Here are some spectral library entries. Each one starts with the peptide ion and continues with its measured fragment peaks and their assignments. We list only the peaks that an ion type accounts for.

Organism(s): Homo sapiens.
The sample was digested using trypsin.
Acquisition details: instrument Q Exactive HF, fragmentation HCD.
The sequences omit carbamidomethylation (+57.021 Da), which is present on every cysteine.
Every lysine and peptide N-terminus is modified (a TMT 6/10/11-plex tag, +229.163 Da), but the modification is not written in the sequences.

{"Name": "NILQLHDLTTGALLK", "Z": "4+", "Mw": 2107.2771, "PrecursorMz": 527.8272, "peak_list": [[110.072,35,"imm H"],[230.170,23,"tag ion"],[245.183,2,"y2^2"],[251.150,3,"internal LH"],[253.093,16,"internal HD"],[344.213,9,"b1"],[359.249,2,"y1-NH3"],[366.177,9,"internal LHD"],[376.276,100,"y1"],[429.302,5,"a2"],[457.297,20,"b2"],[474.795,11,"b6^2"],[489.360,69,"y2"],[523.303,3,"b7-H2O^2"],[523.797,2,"b7-NH3^2"],[532.309,85,"b7^2"],[570.382,21,"b3"],[588.851,15,"b8^2"],[602.444,7,"y3"],[630.369,16,"b9-H2O^2"],[639.375,5,"b9^2"],[670.445,4,"a4"],[698.440,48,"b4"],[709.404,10,"b11-H2O^2"],[718.409,6,"b11^2"],[783.528,4,"a5"],[811.524,43,"b5"],[948.584,4,"b6"],[1063.611,4,"b7"]]}
Conf.: 99%

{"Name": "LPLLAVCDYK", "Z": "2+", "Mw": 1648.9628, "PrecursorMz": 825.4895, "peak_list": [[136.076,12,"imm Y"],[230.170,100,"tag ion"],[315.259,29,"a1"],[324.228,9,"internal PLL"],[343.254,30,"b1"],[376.275,12,"y1"],[395.265,8,"internal PLLA"],[440.306,5,"b2"],[494.334,2,"internal PLLAV"],[525.396,4,"a3"],[539.339,28,"y2"],[553.391,9,"b3"],[638.481,2,"a4"],[654.366,7,"y3"],[666.475,8,"b4"],[737.513,7,"b5"],[814.397,13,"y4"],[913.466,8,"y5"],[984.502,9,"y6"],[1097.587,5,"y7"],[1111.640,2,"b8"],[1210.675,2,"y8"],[1307.724,10,"y9"]]}
Conf.: 99%

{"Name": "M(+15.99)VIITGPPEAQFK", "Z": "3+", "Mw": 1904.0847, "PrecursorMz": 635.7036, "peak_list": [[120.081,17,"imm F"],[155.082,15,"internal GP"],[195.113,17,"internal PP"],[199.108,14,"internal PE-CO"],[200.103,6,"internal AQ"],[227.103,23,"internal PE"],[230.170,100,"tag ion"],[252.134,6,"internal GPP"],[298.140,12,"internal PEA"],[324.155,19,"internal PPE"],[376.276,97,"y1"],[377.206,27,"b1"],[412.276,33,"b2-CH4SO"],[448.279,13,"a2"],[474.771,6,"y6^2"],[476.274,64,"b2"],[523.344,78,"y2"],[525.360,56,"b3-CH4SO"],[561.364,9,"a3"],[589.358,79,"b3"],[638.444,31,"b4-CH4SO"],[651.403,33,"y3"],[674.447,6,"a4"],[702.442,30,"b4"],[722.440,41,"y4"],[739.491,20,"b5-CH4SO"],[785.478,6,"b5-H2O"],[796.513,34,"b6-CH4SO"],[803.490,14,"b5"],[833.473,7,"y5-H2O"],[842.501,15,"b6-H2O"],[851.482,13,"y5"],[860.511,41,"b6"],[948.535,40,"y6"]]}
Conf.: 99%

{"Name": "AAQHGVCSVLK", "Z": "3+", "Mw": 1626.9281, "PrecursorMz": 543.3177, "peak_list": [[110.072,100,"imm H"],[133.043,7,"imm C(cam)"],[157.097,2,"internal GV"],[167.093,2,"internal HG-CO"],[195.088,7,"internal HG"],[220.075,3,"internal CS-CO"],[230.059,2,"internal CS-H2O"],[230.170,34,"tag ion"],[248.070,3,"internal CS"],[273.212,3,"a1"],[301.207,9,"b1"],[310.179,2,"b4-H2O^2"],[310.671,4,"b4-NH3^2"],[319.185,45,"b4^2"],[329.128,6,"internal VCS-H2O"],[338.690,2,"b5-H2O^2"],[344.249,3,"a2"],[347.138,4,"internal VCS"],[347.695,73,"b5^2"],[372.244,24,"b2"],[376.276,35,"y1"],[397.230,9,"b6^2"],[472.308,15,"a3"],[477.245,3,"b7^2"],[489.360,36,"y2"],[500.303,94,"b3"],[511.755,3,"b8-H2O^2"],[588.429,11,"y3"],[609.367,5,"a4"],[637.362,7,"b4"],[675.460,16,"y4"],[694.383,7,"b5"],[835.491,15,"y5"],[934.559,3,"y6"],[991.583,3,"y7"]]}
Conf.: 99%

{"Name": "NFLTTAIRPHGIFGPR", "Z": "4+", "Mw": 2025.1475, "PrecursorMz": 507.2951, "peak_list": [[110.072,28,"imm H"],[112.087,9,"imm R-NH3"],[120.081,46,"imm F"],[145.097,5,"internal TA-CO"],[157.109,3,"y1-H2O"],[157.134,6,"internal AI-CO"],[158.092,7,"y1-NH3"],[173.092,4,"internal TA"],[175.119,15,"y1"],[185.128,4,"internal AI"],[207.124,4,"internal PH-CO"],[230.170,23,"tag ion"],[235.119,9,"internal PH"],[255.145,16,"y2-NH3"],[272.172,5,"y2"],[312.167,13,"y3-NH3"],[316.218,15,"a1"],[329.193,8,"y3"],[344.213,94,"b1"],[392.217,4,"y7^2"],[442.278,3,"internal TAIR"],[459.235,7,"y4-NH3"],[463.287,52,"a2"],[476.262,24,"y4"],[491.282,100,"b2"],[510.280,6,"y9-NH3^2"],[575.337,7,"y10^2"],[576.371,7,"a3"],[589.345,4,"y5"],[604.366,18,"b3"],[610.854,11,"y11^2"],[646.367,16,"y6"],[661.378,16,"y12^2"],[687.403,6,"b4-H2O"],[705.413,5,"b4"],[711.902,13,"y13^2"],[783.427,5,"y7"],[880.479,42,"y8"],[1019.552,5,"y9-NH3"]]}
Conf.: 99%

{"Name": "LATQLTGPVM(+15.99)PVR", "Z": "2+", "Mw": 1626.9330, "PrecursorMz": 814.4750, "peak_list": [[158.092,5,"y1-NH3"],[175.119,35,"y1"],[230.170,100,"tag ion"],[315.259,37,"a1"],[343.254,49,"b1"],[354.214,23,"y3-NH3"],[371.240,18,"y3"],[386.296,9,"a2"],[414.291,35,"b2"],[454.277,8,"y4-CH4SO"],[487.344,4,"a3"],[515.339,21,"b3"],[615.404,10,"a4"],[625.387,7,"b4-H2O"],[643.398,46,"b4"],[650.398,10,"y6-CH4SO"],[707.420,18,"y7-CH4SO"],[728.487,5,"a5"],[756.482,26,"b5"],[782.475,91,"p-CH4SO^2"],[808.467,20,"y8-CH4SO"],[857.530,25,"b6"],[896.541,7,"b7-H2O"],[914.551,31,"b7"],[921.552,20,"y9-CH4SO"],[1049.610,14,"y10-CH4SO"],[1082.678,16,"a9"],[1110.671,10,"b9"],[1150.658,26,"y11-CH4SO"],[1193.709,6,"b10-CH4SO"],[1221.695,44,"y12-CH4SO"]]}
Conf.: 99%